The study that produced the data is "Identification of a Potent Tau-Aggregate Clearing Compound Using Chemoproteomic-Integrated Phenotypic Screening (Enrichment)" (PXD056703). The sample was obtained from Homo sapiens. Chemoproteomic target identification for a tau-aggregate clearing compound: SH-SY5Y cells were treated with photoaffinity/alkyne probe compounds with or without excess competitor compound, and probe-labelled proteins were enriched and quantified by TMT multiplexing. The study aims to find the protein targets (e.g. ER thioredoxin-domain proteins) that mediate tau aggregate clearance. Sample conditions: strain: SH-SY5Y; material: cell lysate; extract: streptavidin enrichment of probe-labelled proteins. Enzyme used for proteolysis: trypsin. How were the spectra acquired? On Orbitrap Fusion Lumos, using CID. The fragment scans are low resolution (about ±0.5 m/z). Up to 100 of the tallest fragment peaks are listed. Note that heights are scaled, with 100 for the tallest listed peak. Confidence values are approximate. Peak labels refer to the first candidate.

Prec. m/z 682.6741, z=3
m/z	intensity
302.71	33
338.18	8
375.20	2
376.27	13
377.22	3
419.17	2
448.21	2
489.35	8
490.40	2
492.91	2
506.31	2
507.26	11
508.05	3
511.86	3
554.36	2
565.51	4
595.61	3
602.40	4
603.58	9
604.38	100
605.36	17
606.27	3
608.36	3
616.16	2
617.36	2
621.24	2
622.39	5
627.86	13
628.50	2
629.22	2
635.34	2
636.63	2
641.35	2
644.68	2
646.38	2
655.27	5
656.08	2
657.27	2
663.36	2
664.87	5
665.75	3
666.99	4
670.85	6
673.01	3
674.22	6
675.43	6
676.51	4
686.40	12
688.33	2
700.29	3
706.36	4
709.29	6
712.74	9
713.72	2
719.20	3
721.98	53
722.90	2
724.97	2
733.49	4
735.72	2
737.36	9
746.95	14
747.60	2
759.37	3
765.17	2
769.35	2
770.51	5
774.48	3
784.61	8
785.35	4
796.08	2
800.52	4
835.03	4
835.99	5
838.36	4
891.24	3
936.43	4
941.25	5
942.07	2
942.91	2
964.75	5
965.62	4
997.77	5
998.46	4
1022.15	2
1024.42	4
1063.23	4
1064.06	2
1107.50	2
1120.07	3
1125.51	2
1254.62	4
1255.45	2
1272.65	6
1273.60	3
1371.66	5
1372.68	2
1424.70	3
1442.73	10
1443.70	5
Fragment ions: [(604.38, "y3"), (721.98, "b12++"), (302.71, "y3++"), (605.36, "y3 iso1"), (376.27, "y1"), (627.86, "b10-H2O++"), (686.40, "b11++"), (507.26, "b4"), (1442.73, "b12"), (712.74, "b12-H2O++"), (737.36, "b6"), (338.18, "y4++"), (489.35, "y2-H2O"), (1272.65, "b10"), (1371.66, "b11"), (835.99, "b14++"), (1443.70, "b12 iso1"), (838.36, "b7"), (1024.42, "b8"), (1254.62, "b10-H2O"), (835.03, "y12++"), (511.86, "y7++"), (377.22, "y1 iso1"), (1273.60, "b10 iso1"), (608.36, "b5"), (1424.70, "b12-H2O"), (774.48, "y5"), (1107.50, "b9-H2O"), (1125.51, "b9"), (1372.68, "b11 iso1"), (1255.45, "b10-H2O iso1")]
Interpretation: YDVETETWTFVAPMK[+229.1629]
Assignment confidence: 99%
Competing matches: none
Modified residues: a TMT 6/10/11-plex tag on K15 | Molecular formula: C92[13C]4H141N18[15N]O28S | Monoisotopic mass: 2045.0019 Da | Backbone bonds with an ion: 11 of 14 | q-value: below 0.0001 | Protein match: Kelch-like ECH-associated protein 1 (KEAP1, Q14145) | Organism: Homo sapiens | Observed mass: 2045.000 Da | Order not shown by the fragments: Y1-V3, P13-M14